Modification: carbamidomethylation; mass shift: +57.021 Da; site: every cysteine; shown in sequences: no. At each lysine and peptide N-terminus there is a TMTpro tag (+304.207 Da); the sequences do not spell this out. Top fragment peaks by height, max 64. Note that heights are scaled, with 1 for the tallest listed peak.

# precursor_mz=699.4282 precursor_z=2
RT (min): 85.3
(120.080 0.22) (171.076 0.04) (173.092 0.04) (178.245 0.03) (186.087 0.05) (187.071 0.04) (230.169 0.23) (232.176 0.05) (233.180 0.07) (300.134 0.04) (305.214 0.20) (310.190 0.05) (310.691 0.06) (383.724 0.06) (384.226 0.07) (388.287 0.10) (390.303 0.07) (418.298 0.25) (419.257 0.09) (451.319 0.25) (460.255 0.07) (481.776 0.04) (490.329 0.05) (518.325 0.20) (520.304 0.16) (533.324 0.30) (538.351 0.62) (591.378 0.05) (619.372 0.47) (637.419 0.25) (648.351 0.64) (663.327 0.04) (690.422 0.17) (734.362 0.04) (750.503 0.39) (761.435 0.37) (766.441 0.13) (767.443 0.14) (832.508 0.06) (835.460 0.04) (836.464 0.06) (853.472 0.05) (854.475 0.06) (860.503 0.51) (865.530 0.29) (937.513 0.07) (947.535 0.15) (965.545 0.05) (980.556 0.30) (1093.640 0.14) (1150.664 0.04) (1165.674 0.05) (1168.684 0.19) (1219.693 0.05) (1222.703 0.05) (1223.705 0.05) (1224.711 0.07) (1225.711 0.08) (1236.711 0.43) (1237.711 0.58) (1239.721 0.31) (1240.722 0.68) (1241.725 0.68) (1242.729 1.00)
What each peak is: y1+ 451.319 | y2+ 538.351 | y3+ 637.419 | y4+ 750.503 | y5+ 865.530 | y6+ 980.556 | b1+ 418.298 | b2+ 533.324 | b3+ 648.351 | b4+ 761.435 | b5+ 860.503 | b6+ 947.535 | y6-H2O++ 481.776 | a1+ 390.303 | a5+ 832.508 | precursor-H2O++ 690.422 | whole tag 305.214
Proposed sequence: LDDLVSK [99%]
PTMs: only the fixed ones
Elemental formula: C50[13C]14H110N10[15N]4O19
Monoisotopic mass: 1396.8423 Da
Error: -0.3 ppm
Explained intensity: 40%
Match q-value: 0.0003
Source protein: Synaptobrevin homolog YKT6 (YKT6, O15498)
Protein positions: 167-173
Taxon: Homo sapiens

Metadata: The specimen is from Homo sapiens. Proteins were subjected to digestion with trypsin. The spectra come from Orbitrap Fusion Lumos, and fragmentation was by HCD.